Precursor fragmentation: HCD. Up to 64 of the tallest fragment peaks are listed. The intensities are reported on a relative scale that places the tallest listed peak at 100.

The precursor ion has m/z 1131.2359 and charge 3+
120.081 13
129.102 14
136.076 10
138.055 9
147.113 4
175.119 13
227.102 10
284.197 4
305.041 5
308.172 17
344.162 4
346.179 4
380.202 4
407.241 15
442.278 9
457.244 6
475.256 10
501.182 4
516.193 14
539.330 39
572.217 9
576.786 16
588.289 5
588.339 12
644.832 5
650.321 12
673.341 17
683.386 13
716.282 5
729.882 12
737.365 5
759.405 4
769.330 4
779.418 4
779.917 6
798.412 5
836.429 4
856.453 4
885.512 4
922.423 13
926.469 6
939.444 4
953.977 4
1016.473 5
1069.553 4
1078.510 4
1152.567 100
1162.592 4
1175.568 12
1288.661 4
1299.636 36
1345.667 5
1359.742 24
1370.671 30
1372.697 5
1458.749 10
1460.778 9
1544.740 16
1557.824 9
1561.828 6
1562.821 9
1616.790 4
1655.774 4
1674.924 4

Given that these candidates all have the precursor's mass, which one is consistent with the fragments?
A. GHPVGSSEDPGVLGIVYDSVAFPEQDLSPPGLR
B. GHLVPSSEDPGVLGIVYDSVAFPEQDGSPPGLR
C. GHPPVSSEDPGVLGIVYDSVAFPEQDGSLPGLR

Choice B (GHLVPSSEDPGVLGIVYDSVAFPEQDGSPPGLR). Count the b and y ions that match: 3 for A, 24 for B and 3 for C.

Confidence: firm
Identified fragments: 120.081 [Imm-F], 136.076 [Imm-Y], 175.119 [y1], 227.102 [int PE], 284.197 [int LGI], 308.172 [b3], 407.241 [b4], 442.278 [y4], 516.193 [int PSSED], 539.330 [y5], 576.786 [y11 2+], 588.289 [b12 2+], 644.832 [b13 2+], 650.321 [y12 2+], 673.341 [b14 2+], 683.386 [y7], 729.882 [b15 2+], 779.418 [b16 2+], 779.917 [b16 2+ 13C], 798.412 [y8], 922.423 [b9], 926.469 [y9], 1152.567 [y11], 1175.568 [b12], 1288.661 [b13], 1299.636 [y12], 1345.667 [b14], 1370.671 [y13], 1458.749 [b15], 1557.824 [b16]